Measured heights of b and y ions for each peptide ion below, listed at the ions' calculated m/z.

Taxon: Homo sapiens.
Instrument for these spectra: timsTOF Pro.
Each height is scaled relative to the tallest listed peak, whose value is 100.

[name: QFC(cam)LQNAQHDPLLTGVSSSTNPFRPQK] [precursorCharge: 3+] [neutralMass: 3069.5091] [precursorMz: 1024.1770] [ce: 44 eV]
"372.224","44" "y3"
"436.165","41" "b3"
"528.325","75" "y4"
"549.249","43" "b4"
"581.304","50" "y10++"
"621.770","45" "b10++"
"677.308","50" "b5"
"702.865","59" "y13++"
"726.838","20" "b12++"
"772.446","37" "y6"
"783.380","57" "b13++"
"809.931","13" "y15++"
"833.904","36" "b14++"
"862.388","54" "b7"
"862.415","100" "b15++"
"886.489","23" "y7"
"911.949","11" "b16++"
"914.999","66" "y17++"
"955.465","34" "b17++"
"987.537","42" "y8"
"990.446","13" "b8"
"998.981","44" "b18++"
"1074.569","20" "y9"
"1093.021","51" "b20++"
"1127.505","42" "b9"
"1140.590","27" "y21++"
"1161.601","20" "y10"
"1197.612","77" "y22++"
"1242.532","29" "b10"
"1248.633","11" "y11"
"1261.641","32" "y23++"
"1318.183","25" "y24++"
"1350.153","68" "b24++"
"1398.680","46" "b25++"

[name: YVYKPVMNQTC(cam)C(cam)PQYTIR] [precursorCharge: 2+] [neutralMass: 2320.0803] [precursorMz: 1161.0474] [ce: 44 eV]
"426.202","86" "b3"
"554.297","77" "b4"
"680.373","50" "y5"
"750.419","98" "b6"
"777.425","100" "y6"

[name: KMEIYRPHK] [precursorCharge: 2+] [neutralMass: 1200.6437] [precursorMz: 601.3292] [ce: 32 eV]
"260.143","42" "b2"
"284.172","31" "y2"
"381.224","39" "y3"
"389.185","32" "b3"
"502.269","75" "b4"
"537.326","72" "y4"
"665.333","31" "b5"
"700.389","100" "y5"
"813.473","65" "y6"
"821.434","8" "b6"
"918.487","50" "b7"
"942.516","65" "y7"
"1055.546","20" "b8"
"1073.556","64" "y8"

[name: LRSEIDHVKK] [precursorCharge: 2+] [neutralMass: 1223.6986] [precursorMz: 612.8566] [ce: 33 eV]
"270.192","5" "b2"
"275.208","14" "y2"
"357.224","5" "b3"
"374.276","7" "y3"
"486.267","21" "b4"
"511.335","23" "y4"
"599.351","3" "b5"
"626.362","5" "y5"
"714.378","100" "b6"
"739.446","8" "y6"
"851.437","51" "b7"
"868.489","4" "y7"
"950.505","21" "b8"
"955.521","7" "y8"
"1078.600","7" "b9"

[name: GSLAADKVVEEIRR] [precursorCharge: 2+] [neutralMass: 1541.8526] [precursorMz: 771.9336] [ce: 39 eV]
"258.145","49" "b3"
"400.219","100" "b5"
"444.304","33" "y3"
"515.246","93" "b6"
"573.347","31" "y4"
"702.389","65" "y5"
"742.409","67" "b8"
"801.458","56" "y6"
"841.478","14" "b9"
"900.526","67" "y7"
"970.520","61" "b10"
"1143.648","29" "y9"
"1214.685","69" "y10"